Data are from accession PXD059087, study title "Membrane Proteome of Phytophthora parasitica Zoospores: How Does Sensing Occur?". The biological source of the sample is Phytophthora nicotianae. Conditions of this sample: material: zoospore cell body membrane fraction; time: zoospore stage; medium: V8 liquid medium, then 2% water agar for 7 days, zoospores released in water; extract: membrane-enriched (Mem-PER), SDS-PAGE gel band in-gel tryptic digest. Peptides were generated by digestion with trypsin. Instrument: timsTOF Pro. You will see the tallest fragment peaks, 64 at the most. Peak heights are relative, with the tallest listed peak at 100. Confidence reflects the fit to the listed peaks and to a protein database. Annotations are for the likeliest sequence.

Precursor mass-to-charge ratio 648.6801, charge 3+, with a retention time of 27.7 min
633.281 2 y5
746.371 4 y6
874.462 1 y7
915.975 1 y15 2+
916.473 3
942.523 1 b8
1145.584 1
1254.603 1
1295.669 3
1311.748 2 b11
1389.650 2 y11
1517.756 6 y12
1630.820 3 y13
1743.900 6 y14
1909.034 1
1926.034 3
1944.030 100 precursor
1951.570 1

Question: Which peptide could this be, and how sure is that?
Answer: LSLLKEEEQKLEEEAR (prob. 99%)

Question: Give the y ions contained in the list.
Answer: y5, y6, y7, y11, y12, y13, y14 and y15.

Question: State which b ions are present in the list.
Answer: b8 and b11.